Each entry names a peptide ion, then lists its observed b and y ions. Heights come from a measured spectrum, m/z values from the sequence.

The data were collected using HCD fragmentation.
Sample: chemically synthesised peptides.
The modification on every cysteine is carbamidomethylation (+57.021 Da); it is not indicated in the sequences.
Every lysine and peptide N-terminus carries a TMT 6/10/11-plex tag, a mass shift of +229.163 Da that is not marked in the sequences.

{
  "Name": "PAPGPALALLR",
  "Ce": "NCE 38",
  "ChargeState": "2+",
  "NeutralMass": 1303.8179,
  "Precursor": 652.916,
  "mass_to_charge": [175.119, 288.203, 327.223, 377.253, 398.260, 401.287, 454.290, 472.324, 495.313, 552.334, 585.408, 656.445, 720.424, 753.498, 810.520, 833.508, 904.545, 907.572, 978.609, 1017.629, 1130.714],
  "relInt": [0.650, 0.050, 0.060, 0.010, 1.000, 0.040, 0.020, 0.050, 0.020, 0.120, 0.030, 0.010, 0.310, 0.060, 0.060, 0.100, 0.230, 0.690, 0.120, 0.110, 0.100],
  "assignment": ["y1+", "y2+", "b1+", "y7++", "b2+", "y3+", "y9++", "y4+", "b3+", "b4+", "y5+", "y6+", "b6+", "y7+", "y8+", "b7+", "b8+", "y9+", "y10+", "b9+", "b10+"]
}

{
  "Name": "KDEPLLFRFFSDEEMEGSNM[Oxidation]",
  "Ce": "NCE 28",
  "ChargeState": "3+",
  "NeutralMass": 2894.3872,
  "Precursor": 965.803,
  "mass_to_charge": [166.053, 280.096, 351.731, 367.128, 416.252, 424.150, 553.192, 577.863, 684.233, 702.455, 729.448, 802.982, 876.516, 920.032, 977.546, 1042.067, 1106.588, 1172.108, 1236.630, 1265.140, 1308.656, 1365.678],
  "relInt": [0.810, 0.600, 0.370, 0.200, 0.370, 0.270, 0.170, 0.160, 0.160, 0.220, 0.150, 0.150, 0.420, 0.190, 0.620, 0.220, 0.700, 0.900, 1.000, 0.580, 0.460, 0.360],
  "assignment": ["y1+", "y2+", "b2++", "y3+", "b3++", "y4+", "y5+", "b6++", "y6+", "b2+", "b8++", "b9++", "b10++", "b11++", "b12++", "b13++", "b14++", "b15++", "b16++", "b17++", "b18++", "b19++"]
}

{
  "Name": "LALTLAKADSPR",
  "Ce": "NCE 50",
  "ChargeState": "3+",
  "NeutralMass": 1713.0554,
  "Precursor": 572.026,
  "mass_to_charge": [175.119, 272.172, 343.254, 359.204, 414.291, 474.231, 527.375, 545.268, 585.405, 628.423, 678.437, 741.507, 812.544, 902.526, 973.563, 1086.647, 1187.695],
  "relInt": [0.840, 0.310, 0.660, 1.000, 0.850, 0.050, 0.440, 0.060, 0.060, 0.370, 0.030, 0.120, 0.090, 0.030, 0.040, 0.040, 0.050],
  "assignment": ["y1+", "y2+", "b1+", "y3+", "b2+", "y4+", "b3+", "y5+", "b7++", "b4+", "b9++", "b5+", "b6+", "y6+", "y7+", "y8+", "y9+"]
}

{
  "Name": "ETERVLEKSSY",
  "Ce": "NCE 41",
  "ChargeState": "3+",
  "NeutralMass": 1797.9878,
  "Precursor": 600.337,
  "mass_to_charge": [182.081, 359.213, 373.206, 422.740, 460.260, 543.803, 589.303, 605.853, 670.375, 713.403, 720.898, 842.446, 955.530, 957.557, 1054.598, 1086.599],
  "relInt": [0.333, 0.921, 0.549, 0.098, 0.726, 0.353, 1.000, 0.274, 0.078, 0.647, 0.235, 0.608, 0.588, 0.157, 0.294, 0.314],
  "assignment": ["y1+", "b1+", "b4++", "b5++", "b2+", "b7++", "b3+", "y8++", "y9++", "y4+", "y10++", "y5+", "y6+", "b6+", "y7+", "b7+"]
}

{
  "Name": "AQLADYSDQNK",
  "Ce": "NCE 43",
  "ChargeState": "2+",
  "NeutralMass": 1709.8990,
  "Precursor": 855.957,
  "mass_to_charge": [301.207, 376.276, 429.266, 490.319, 542.350, 613.387, 618.377, 728.414, 733.404, 820.436, 891.477, 978.509, 983.500, 1093.536, 1098.526, 1169.564, 1221.595],
  "relInt": [0.800, 0.290, 1.000, 0.170, 0.300, 0.150, 0.210, 0.470, 0.050, 0.070, 0.060, 0.020, 0.070, 0.090, 0.030, 0.020, 0.010],
  "assignment": ["b1+", "y1+", "b2+", "y2+", "b3+", "b4+", "y3+", "b5+", "y4+", "y5+", "b6+", "b7+", "y6+", "b8+", "y7+", "y8+", "b9+"]
}

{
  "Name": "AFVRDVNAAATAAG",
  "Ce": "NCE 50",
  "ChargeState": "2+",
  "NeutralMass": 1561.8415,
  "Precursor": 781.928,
  "mass_to_charge": [147.076, 218.114, 301.207, 448.276, 516.295, 547.344, 551.814, 587.333, 622.851, 703.445, 818.472, 1016.512, 1031.583, 1102.621, 1173.658],
  "relInt": [0.247, 0.024, 0.718, 1.000, 0.565, 0.588, 0.247, 0.177, 0.024, 0.047, 0.082, 0.024, 0.094, 0.047, 0.024],
  "assignment": ["y2+", "y3+", "b1+", "b2+", "b7++", "b3+", "b8++", "b9++", "b10++", "b4+", "b5+", "y11+", "b7+", "b8+", "b9+"]
}

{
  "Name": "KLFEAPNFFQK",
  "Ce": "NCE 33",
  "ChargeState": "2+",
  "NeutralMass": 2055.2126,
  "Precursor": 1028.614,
  "mass_to_charge": [376.276, 504.334, 587.428, 629.882, 651.403, 700.512, 703.416, 776.950, 798.471, 840.979, 847.581, 912.514, 976.623, 1009.567, 1047.660, 1080.604, 1209.646, 1258.756, 1356.715, 1405.824, 1469.799, 1552.893, 1680.951],
  "relInt": [0.730, 0.540, 0.920, 0.150, 0.340, 0.420, 0.260, 0.110, 0.220, 0.100, 0.290, 0.070, 0.810, 1.000, 0.780, 0.540, 0.220, 0.130, 0.250, 0.150, 0.270, 0.090, 0.110],
  "assignment": ["y1+", "y2+", "b1+", "b7++", "y3+", "b2+", "b8++", "b9++", "y4+", "b10++", "b3+", "y5+", "b4+", "y6+", "b5+", "y7+", "y8+", "b7+", "y9+", "b8+", "y10+", "b9+", "b10+"]
}

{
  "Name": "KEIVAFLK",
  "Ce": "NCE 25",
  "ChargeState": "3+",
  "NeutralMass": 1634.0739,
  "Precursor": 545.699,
  "mass_to_charge": [294.218, 318.718, 358.739, 376.276, 415.281, 464.815, 489.360, 500.334, 573.868, 630.410, 636.428, 707.465, 806.534, 829.555, 919.618, 928.623, 999.660, 1048.660, 1146.729],
  "relInt": [0.090, 0.030, 0.550, 0.270, 0.370, 1.000, 0.240, 0.760, 0.260, 0.140, 0.170, 0.220, 0.160, 0.010, 0.070, 0.020, 0.020, 0.010, 0.010],
  "assignment": ["b1++", "y3++", "b2++", "y1+", "b3++", "b4++", "y2+", "b5++", "b6++", "b7++", "y3+", "y4+", "y5+", "b3+", "y6+", "b4+", "b5+", "y7+", "b6+"]
}